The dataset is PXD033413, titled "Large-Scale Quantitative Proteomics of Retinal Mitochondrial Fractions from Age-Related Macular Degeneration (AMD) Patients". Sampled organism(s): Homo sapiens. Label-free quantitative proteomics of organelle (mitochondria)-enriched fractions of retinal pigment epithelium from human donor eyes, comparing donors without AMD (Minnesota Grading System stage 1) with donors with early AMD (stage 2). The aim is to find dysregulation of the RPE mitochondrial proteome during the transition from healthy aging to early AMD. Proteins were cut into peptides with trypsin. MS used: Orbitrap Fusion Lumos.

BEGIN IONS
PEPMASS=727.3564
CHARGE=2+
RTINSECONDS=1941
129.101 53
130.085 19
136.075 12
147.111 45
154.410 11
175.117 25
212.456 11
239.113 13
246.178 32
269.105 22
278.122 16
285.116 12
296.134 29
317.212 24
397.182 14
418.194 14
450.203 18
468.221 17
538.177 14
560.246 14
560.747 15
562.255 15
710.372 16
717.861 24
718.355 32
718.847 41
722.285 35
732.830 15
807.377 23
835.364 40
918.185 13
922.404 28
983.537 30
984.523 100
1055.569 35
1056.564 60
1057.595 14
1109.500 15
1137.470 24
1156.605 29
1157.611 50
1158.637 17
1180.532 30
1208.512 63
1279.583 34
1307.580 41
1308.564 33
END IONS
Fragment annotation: 147.111 is y1, 246.178 is y2, 317.212 is y3, 562.255 is b4, 722.285 is b5, 835.364 is b6, 418.194 is b6(2+), 922.404 is b7, 1137.470 is b9, 1208.512 is b10, 1307.580 is b11, 129.101 is y1-H2O, 130.085 is y1-NH3, 1279.583 is y11-H2O, 560.246 is b9-H2O(2+), 560.747 is b9-NH3(2+), 807.377 is a6, 1180.532 is a10, 718.355 is parent-H2O(2+), 718.847 is parent-NH3(2+)
ID: RFEEC[Carbamidomethyl]ISQSAVK
Certainty: confident
Not ruled out: none in contention
PTMs: carbamidomethylation on C5
Elemental formula: C61H100N18O21S
Error: -3.3 ppm
Share of listed intensity explained: 48%
Cleavages seen: 7 of 11
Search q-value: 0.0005
Source protein: Mitofusin-2 (MFN2, O95140)
Residues: 344-355
Taxon: Homo sapiens
Precursor neutral mass: 1452.698 Da
Stretches of unproven order: R1-E4, Q8-S9